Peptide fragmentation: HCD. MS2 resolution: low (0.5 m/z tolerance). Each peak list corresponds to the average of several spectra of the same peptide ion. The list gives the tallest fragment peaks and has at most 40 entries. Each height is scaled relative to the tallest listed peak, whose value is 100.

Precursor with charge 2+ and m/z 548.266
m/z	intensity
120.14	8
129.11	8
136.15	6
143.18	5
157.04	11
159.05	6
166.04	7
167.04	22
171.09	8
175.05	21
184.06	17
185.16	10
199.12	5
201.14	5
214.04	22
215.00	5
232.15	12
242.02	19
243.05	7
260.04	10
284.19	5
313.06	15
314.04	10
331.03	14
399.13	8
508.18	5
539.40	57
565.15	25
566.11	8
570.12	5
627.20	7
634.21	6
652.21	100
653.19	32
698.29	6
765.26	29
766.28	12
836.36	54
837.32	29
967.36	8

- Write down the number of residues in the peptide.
  The peptide is 10 residues long.

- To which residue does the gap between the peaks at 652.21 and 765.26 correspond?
  A gap of 113.05 fits leucine or isoleucine (L/I), residue mass 113.08.

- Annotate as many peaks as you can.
  120.14 F immonium, 157.04 y1-H2O, 175.05 y1, 232.15 a2, 242.02 b2-H2O, 260.04 b2, 313.06 b3-H2O, 331.03 b3, 508.18 y4, 539.40 precursor-H2O²⁺, 565.15 y5, 566.11 y5 M+1, 570.12 b6-H2O, 627.20 b7-H2O, 634.21 y6-H2O, 652.21 y6, 653.19 y6 M+1, 765.26 y7, 766.28 y7 M+1, 836.36 y8, 837.32 y8 M+1, 967.36 y9

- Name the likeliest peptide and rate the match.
  QMAISGGFER
Probability correct: 99%
Lower-ranked matches: none

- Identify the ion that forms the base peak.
  At m/z 652.21 the ion is y6, which denotes the last 6 residues (SGGFER), charge 1+.

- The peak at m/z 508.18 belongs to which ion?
  Identity of m/z 508.18: y4 - the last 4 residues (GFER), charge 1+.